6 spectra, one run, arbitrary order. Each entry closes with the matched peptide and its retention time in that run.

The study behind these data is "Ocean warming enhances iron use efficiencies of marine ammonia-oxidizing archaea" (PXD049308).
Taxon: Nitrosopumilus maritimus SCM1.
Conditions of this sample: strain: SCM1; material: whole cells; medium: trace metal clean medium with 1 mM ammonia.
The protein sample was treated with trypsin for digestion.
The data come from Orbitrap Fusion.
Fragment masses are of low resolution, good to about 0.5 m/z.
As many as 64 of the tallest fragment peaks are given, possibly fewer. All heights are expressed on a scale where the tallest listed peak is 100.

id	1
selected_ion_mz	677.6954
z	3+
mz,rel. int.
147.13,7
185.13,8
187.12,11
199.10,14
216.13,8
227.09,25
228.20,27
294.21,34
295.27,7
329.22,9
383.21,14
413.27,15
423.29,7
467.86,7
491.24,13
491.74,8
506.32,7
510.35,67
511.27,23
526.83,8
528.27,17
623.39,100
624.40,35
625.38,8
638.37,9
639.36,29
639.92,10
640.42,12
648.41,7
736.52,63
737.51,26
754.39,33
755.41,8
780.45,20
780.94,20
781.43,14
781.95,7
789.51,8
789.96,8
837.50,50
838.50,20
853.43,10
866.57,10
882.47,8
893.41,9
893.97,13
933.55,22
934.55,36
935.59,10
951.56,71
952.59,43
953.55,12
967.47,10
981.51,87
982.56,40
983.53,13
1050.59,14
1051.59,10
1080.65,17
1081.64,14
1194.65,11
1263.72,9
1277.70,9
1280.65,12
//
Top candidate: VKPEPSIDDVNTLISEFK
Chance of being right: 0.99
Annotation: 147.13 y(1); 228.20 b(2); 294.21 y(2); 423.29 y(3); 491.24 b(9) 2+; 510.35 y(4); 511.27 y(4) M+1; 623.39 y(5); 624.40 y(5) M+1; 638.37 b(6); 648.41 b(12) 2+; 736.52 y(6); 737.51 y(6) M+1; 780.45 y(14)-H2O 2+; 789.51 y(14) 2+; 837.50 y(7); 838.50 y(7) M+1; 866.57 b(8); 933.55 y(8)-H2O; 951.56 y(8); 952.59 y(8) M+1; 981.51 b(9); 982.56 b(9) M+1; 1050.59 y(9); 1051.59 y(9) M+1; 1080.65 b(10); 1081.64 b(10) M+1; 1194.65 b(11); 1277.70 b(12)-H2O; 1280.65 y(11)
Recorded at 45.0 min

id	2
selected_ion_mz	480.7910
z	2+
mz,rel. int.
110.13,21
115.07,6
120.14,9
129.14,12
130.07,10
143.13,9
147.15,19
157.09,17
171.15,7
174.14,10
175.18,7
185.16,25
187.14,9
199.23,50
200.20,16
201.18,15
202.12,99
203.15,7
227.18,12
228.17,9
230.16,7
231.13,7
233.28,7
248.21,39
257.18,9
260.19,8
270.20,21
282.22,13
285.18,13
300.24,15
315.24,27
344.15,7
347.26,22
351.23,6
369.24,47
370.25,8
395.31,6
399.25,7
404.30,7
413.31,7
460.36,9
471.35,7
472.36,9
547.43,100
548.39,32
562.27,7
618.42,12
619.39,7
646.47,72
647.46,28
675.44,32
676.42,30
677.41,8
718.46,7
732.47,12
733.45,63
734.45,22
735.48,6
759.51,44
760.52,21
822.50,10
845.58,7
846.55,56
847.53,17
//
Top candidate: SNLVSLVTK
Chance of being right: 0.99
Annotation: 129.14 y(1)-H2O; 147.15 y(1); 174.14 a(2); 185.16 b(2)-NH3; 202.12 b(2); 230.16 y(2)-H2O; 248.21 y(2); 315.24 b(3); 347.26 y(3); 460.36 y(4); 547.43 y(5); 548.39 y(5) M+1; 646.47 y(6); 647.46 y(6) M+1; 759.51 y(7); 760.52 y(7) M+1
Recorded at 24.5 min

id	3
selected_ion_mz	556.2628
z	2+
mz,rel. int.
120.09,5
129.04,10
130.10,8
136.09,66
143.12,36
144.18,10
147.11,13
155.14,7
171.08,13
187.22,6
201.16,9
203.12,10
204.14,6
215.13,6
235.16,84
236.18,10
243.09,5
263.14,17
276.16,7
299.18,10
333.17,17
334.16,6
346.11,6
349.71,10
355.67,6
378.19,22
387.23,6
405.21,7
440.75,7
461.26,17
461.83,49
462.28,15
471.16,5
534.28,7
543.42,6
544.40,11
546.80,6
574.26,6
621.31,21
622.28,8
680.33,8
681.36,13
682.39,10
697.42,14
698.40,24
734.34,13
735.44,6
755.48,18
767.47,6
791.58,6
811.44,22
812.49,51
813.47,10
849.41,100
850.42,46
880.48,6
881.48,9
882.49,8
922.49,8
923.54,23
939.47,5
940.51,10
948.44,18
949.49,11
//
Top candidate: YVDISEEEK
Chance of being right: 0.99
Annotation: 129.04 y(1)-H2O; 147.11 y(1); 235.16 a(2); 263.14 b(2); 276.16 y(2); 378.19 b(3); 387.23 y(3)-H2O; 405.21 y(3); 534.28 y(4); 621.31 y(5); 622.28 y(5) M+1; 734.34 y(6); 735.44 y(6) M+1; 849.41 y(7); 850.42 y(7) M+1; 948.44 y(8); 949.49 y(8) M+1
Recorded at 10.0 min

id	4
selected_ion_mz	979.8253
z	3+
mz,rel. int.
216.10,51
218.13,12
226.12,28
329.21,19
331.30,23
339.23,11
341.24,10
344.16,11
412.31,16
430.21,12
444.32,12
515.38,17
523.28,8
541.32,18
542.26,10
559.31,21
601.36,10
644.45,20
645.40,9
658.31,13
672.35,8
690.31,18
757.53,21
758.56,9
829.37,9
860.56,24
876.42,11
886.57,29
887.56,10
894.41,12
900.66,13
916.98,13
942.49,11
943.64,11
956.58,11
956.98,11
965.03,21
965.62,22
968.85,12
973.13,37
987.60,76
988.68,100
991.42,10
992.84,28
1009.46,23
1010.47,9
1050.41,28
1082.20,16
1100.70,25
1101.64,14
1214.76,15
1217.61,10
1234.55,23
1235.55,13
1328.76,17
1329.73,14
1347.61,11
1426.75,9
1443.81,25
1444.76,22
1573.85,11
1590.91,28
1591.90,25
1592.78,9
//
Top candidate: SQLTEMGFDPQIFDNNLTEIEALLAK
Chance of being right: 0.99
Annotation: 216.10 b(2); 218.13 y(2); 329.21 b(3); 331.30 y(3); 412.31 b(4)-H2O; 430.21 b(4); 444.32 y(4); 515.38 y(5); 541.32 b(5)-H2O; 559.31 b(5); 644.45 y(6); 645.40 y(6) M+1; 672.35 b(6)-H2O; 690.31 b(6); 757.53 y(7); 758.56 y(7) M+1; 876.42 b(8)-H2O; 886.57 y(8); 887.56 y(8) M+1; 894.41 b(8); 916.98 y(16) 2+; 965.03 y(17) 2+; 987.60 y(9); 991.42 b(9)-H2O; 1009.46 b(9); 1010.47 b(9) M+1; 1082.20 b(19)-H2O 2+; 1100.70 y(10); 1101.64 y(10) M+1; 1214.76 y(11); 1217.61 b(11)-NH3; 1234.55 b(11); 1235.55 b(11) M+1; 1328.76 y(12); 1329.73 y(12) M+1; 1347.61 b(12); 1426.75 y(13)-NH3; 1443.81 y(13); 1444.76 y(13) M+1; 1573.85 y(14)-NH3; 1590.91 y(14); 1591.90 y(14) M+1
Recorded at 63.8 min

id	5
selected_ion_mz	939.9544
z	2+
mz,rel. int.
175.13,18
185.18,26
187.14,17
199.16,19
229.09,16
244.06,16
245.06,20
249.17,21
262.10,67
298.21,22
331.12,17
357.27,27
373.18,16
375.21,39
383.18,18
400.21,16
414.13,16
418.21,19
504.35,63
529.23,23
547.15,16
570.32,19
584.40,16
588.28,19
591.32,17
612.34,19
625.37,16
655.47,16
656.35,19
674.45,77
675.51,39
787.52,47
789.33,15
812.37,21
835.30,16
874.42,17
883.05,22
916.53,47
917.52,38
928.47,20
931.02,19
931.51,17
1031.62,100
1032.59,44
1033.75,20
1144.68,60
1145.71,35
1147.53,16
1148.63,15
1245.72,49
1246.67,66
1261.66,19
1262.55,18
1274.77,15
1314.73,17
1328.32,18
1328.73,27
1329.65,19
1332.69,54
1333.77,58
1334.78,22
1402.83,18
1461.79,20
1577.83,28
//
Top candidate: SSGADESTLDELGIEISR
Chance of being right: 0.99
Annotation: 175.13 b(2) or y(1); 262.10 y(2); 357.27 y(3)-H2O; 375.21 y(3); 400.21 b(5)-H2O; 418.21 b(5); 504.35 y(4); 529.23 b(6)-H2O; 547.15 b(6); 656.35 y(6)-H2O; 674.45 y(6); 675.51 y(6) M+1; 787.52 y(7); 916.53 y(8); 931.02 parent-H2O 2+; 1031.62 y(9); 1032.59 y(9) M+1; 1144.68 y(10); 1145.71 y(10) M+1; 1245.72 y(11); 1314.73 y(12)-H2O; 1332.69 y(12); 1461.79 y(13)
Recorded at 36.9 min

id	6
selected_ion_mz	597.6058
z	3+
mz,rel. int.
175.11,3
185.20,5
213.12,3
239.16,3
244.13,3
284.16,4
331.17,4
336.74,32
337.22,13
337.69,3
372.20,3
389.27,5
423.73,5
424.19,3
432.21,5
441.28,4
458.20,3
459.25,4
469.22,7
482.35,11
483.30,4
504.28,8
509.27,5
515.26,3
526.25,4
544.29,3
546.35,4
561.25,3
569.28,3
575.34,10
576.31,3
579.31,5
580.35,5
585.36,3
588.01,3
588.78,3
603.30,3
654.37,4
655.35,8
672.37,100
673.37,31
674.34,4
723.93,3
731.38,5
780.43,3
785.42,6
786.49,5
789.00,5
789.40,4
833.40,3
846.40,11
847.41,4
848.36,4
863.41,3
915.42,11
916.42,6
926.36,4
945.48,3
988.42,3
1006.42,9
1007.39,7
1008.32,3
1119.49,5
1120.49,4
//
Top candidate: DKAGSSANDC[Carbamidomethyl]LPADNAGK
Chance of being right: 0.99
Annotation: 244.13 b(2); 336.74 y(7) 2+; 389.27 y(4); 423.73 b(9) 2+; 441.28 b(5)-H2O; 459.25 b(5); 504.28 y(5); 546.35 b(6); 575.34 y(6); 576.31 y(6) M+1; 654.37 y(7)-H2O; 655.35 y(7)-NH3; 672.37 y(7); 673.37 y(7) M+1; 731.38 b(8); 785.42 y(8); 846.40 b(9); 847.41 b(9) M+1; 945.48 y(9); 988.42 b(10)-H2O; 1006.42 b(10); 1007.39 b(10) M+1; 1119.49 b(11); 1120.49 b(11) M+1
Recorded at 5.7 min